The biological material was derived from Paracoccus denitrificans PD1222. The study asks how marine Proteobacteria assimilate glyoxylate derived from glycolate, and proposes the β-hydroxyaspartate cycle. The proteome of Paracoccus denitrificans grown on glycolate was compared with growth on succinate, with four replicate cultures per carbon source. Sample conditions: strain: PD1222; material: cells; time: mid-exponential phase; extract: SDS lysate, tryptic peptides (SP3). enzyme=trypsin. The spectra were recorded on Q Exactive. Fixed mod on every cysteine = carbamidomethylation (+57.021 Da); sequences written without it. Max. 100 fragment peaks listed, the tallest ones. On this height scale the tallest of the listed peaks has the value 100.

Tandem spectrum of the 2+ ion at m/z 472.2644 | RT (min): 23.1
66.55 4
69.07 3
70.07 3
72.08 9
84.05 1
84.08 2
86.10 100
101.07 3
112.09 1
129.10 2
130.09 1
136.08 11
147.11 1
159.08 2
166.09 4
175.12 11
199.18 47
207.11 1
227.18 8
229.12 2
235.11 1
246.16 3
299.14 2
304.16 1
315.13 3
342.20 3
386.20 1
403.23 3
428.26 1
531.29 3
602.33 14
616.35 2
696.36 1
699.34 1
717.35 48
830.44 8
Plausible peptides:
1) IIDAQVER [very strong]
Modifications: none | Chemical formula: C40H70N12O14 | Precursor error: +0.8 ppm | Cleavages seen: 7 of 7 | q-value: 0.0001 | Precursor neutral mass: 942.514 Da
Matched peaks: Imm-V = 72.08, Imm-E-H2O = 84.05, Imm-L/I = 86.10, Imm-Q = 101.07, Imm-R-NH3 = 112.09, y(1) = 175.12, a(2) = 199.18, b(2) = 227.18, int. ID = 229.12, y(2) = 304.16, int. DAQ = 315.13, b(3) = 342.20, y(3)-NH3 = 386.20, y(3) = 403.23, y(4) = 531.29, y(5) = 602.33, y(6)-H2O = 699.34, y(6) = 717.35, y(7) = 830.44